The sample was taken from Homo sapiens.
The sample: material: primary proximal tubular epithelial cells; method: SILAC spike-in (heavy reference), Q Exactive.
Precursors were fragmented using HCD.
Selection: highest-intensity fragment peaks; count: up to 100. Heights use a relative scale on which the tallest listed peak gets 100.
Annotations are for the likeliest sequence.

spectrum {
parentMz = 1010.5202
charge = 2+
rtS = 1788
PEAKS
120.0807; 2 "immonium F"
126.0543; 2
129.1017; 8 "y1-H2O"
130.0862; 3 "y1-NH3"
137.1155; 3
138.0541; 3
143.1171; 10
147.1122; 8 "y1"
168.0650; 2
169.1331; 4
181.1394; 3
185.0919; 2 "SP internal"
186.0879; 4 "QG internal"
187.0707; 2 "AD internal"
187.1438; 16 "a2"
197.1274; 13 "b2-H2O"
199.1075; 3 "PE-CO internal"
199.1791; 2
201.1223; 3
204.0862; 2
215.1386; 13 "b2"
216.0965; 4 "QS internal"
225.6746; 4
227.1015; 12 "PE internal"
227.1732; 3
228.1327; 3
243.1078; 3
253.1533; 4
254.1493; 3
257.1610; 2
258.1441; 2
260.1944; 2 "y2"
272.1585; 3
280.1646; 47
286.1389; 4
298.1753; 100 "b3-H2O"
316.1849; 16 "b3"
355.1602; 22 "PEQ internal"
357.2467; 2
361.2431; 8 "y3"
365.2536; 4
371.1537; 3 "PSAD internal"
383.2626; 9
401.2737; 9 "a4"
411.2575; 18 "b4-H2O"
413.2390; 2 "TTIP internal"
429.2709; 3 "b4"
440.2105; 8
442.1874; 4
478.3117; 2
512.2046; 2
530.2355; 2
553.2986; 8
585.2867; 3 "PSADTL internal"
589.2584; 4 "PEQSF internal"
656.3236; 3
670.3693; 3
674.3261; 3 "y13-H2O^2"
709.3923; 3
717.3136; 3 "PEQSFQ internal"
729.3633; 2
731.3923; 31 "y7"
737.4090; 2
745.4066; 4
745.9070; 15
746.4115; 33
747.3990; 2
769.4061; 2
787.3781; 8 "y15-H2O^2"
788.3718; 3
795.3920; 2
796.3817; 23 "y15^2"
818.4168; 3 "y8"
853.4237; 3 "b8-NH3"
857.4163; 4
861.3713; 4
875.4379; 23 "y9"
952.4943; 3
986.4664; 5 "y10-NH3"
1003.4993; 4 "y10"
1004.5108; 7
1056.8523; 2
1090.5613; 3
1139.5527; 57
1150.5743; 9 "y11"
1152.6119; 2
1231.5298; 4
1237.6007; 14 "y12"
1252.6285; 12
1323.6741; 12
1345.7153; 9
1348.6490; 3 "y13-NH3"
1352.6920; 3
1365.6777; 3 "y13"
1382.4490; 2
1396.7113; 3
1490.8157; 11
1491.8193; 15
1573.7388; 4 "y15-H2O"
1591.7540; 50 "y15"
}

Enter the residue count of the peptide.
The peptide has 19 residues.

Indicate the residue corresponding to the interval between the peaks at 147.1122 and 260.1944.
Subtraction gives 113.0822, which matches the residue mass of leucine or isoleucine (L/I) (113.0841).

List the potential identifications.
LTTIPEQSFQGSPSADTLK
Conf.: 0.99

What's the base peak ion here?
Assignment for m/z 298.1753: b3-H2O, i.e. the first 3 residues (LTT), charge 1+ after loss of water.

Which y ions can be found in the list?
y1, y2, y3, y7, y8, y9, y10, y11, y12, y13 and y15.

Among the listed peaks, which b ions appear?
b2, b3 and b4.

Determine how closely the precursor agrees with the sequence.
m/z (calc) = 1010.5153; error = +4.8 ppm.